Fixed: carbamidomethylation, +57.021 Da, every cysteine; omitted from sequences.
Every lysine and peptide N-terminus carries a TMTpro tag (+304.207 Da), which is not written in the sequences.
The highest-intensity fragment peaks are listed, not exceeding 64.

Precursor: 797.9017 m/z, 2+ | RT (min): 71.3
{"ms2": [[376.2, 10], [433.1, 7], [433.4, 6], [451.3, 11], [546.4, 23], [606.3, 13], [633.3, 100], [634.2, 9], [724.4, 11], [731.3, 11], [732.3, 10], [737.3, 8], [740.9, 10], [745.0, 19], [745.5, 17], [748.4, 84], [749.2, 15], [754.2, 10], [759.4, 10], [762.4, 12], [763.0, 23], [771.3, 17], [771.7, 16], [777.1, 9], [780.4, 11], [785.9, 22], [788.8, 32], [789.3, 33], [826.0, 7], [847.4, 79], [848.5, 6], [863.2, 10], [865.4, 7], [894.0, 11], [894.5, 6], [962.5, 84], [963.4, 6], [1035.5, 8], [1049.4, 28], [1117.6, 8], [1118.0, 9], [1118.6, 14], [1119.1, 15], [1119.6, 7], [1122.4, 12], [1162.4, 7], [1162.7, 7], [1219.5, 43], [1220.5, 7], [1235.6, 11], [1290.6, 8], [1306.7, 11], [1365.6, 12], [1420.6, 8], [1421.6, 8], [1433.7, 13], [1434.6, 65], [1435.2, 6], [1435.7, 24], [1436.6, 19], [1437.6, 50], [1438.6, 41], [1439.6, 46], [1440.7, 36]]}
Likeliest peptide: AGLWDDCLANR
How sure: secure, 99%
Modified residues: only the fixed ones | Formula: C62[13C]7H108N18[15N]2O21S | Calculated mass: 1593.7894 Da | Precursor error: -0.4 ppm | Matched intensity: 47% | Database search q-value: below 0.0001 | Organism: Streptomyces formicae | Measured neutral mass: 1593.789 Da
Ions assigned: b1 = 376.2; b2 = 433.4; b3 = 546.4; y5 = 633.3; y5 M+1 = 634.2; y6-NH3 = 731.3; y6 = 748.4; y6 M+1 = 749.2; precursor-H2O++ = 789.3; b5 = 847.4; b5 M+1 = 848.5; y7 = 863.2; b6 = 962.5; b6 M+1 = 963.4; y8 = 1049.4; b7 = 1122.4; y9 = 1162.4; y10 = 1219.5; y10 M+1 = 1220.5; b8 = 1235.6; b9 = 1306.7; b10 = 1420.6; b10 M+1 = 1421.6

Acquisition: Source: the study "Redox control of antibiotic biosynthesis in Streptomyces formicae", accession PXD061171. The specimen is from Streptomyces formicae. Proteins were digested with trypsin. Acquisition: CID on Orbitrap Eclipse. Low-resolution MS/MS; allow 0.5 m/z on fragment masses.